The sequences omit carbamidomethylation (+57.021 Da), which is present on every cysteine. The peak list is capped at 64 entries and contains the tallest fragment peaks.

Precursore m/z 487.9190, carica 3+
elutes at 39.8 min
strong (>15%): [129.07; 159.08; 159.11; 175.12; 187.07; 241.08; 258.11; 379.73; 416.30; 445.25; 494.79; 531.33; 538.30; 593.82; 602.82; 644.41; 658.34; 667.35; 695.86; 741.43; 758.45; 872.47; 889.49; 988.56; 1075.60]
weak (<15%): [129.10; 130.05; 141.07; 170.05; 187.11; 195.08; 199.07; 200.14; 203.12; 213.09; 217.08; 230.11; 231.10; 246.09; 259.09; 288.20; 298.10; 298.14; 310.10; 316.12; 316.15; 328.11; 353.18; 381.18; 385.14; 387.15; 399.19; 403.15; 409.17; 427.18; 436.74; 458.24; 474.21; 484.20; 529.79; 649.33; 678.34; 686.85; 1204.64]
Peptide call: AGEESVMNLDKLR
Confidence in the match: 0.99
Alternative assignments: nothing close
Formula: C60H104N18O22S | Cleavages seen: 12 of 12 | Species: Homo sapiens | Precursor neutral mass: 1460.735 Da | Residues whose order the peaks leave open: none
Ion assignments: b2 = 129.07, internal GE-CO = 159.08, internal SV-CO = 159.11, y1 = 175.12, internal GE = 187.07, internal SV = 187.11, internal ES-H2O = 199.07, y3-NH3^2 = 200.14, internal ES = 217.08, a3 = 230.11, internal EE-CO = 231.10, internal EE-H2O = 241.08, internal MN = 246.09, b3 = 258.11, internal EE = 259.09, y2 = 288.20, internal GEE-H2O = 298.10, internal ESV-H2O = 298.14, internal GEE = 316.12, internal ESV = 316.15, y6^2 = 379.73, b4 = 387.15, internal GEES = 403.15, y3 = 416.30, y7-NH3^2 = 436.74, y7^2 = 445.25, internal MNLD = 474.21, y8^2 = 494.79, y9-NH3^2 = 529.79, y4 = 531.33, y9^2 = 538.30, y10-H2O^2 = 593.82, y10^2 = 602.82, y5 = 644.41, y11-H2O^2 = 658.34, y11^2 = 667.35, y12-H2O^2 = 686.85, y12^2 = 695.86, y6-NH3 = 741.43, y6 = 758.45, y7-NH3 = 872.47, y7 = 889.49, y8 = 988.56, y9 = 1075.60, y10 = 1204.64

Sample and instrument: The biological source of the sample is Homo sapiens. Ion dissociation was performed by HCD.